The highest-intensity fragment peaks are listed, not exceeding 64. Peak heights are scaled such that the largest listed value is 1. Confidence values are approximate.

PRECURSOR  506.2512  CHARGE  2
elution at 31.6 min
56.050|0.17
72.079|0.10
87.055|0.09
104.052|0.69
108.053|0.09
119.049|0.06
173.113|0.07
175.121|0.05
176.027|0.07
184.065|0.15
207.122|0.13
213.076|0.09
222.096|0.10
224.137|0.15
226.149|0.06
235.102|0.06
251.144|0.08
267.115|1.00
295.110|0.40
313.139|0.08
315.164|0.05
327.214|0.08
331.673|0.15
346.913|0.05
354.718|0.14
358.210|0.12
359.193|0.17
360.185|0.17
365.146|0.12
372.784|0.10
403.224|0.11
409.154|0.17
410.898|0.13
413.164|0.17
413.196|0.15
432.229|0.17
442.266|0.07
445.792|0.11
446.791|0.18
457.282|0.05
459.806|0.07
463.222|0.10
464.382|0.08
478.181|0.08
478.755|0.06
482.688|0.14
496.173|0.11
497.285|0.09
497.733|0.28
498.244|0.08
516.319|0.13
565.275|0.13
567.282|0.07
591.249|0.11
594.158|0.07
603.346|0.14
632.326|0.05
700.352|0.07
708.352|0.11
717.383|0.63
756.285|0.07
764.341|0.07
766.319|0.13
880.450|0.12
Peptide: MYNSLVER, probability 0.99
Elemental formula: C43H70N12O14S
Theoretical neutral mass: 1010.4855 Da
Intensity explained: 51%
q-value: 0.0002
Measured neutral mass: 1010.488 Da
Assignments: [(72.079, "imm V"), (87.055, "imm N"), (104.052, "imm M"), (175.121, "y1"), (267.115, "a2"), (295.110, "b2"), (315.164, "int(NSL)"), (359.193, "y6++"), (365.146, "int(YNS)"), (403.224, "y3"), (409.154, "b3"), (478.181, "b4-H2O"), (497.733, "p-NH3++"), (516.319, "y4"), (591.249, "b5-H2O"), (603.346, "y5"), (700.352, "y6-NH3"), (708.352, "b6"), (717.383, "y6"), (880.450, "y7")]

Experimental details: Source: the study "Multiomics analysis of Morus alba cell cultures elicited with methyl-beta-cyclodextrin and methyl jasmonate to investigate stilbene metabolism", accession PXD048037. The material is from Morus alba. Sample details: material: suspension culture cells; extract: total protein, phenol extraction, tryptic digest; treatment: control (unelicited); time: 24 h. The proteins were cleaved with trypsin. Instrument = 6550 iFunnel Q-TOF LC/MS; fragmentation = CID.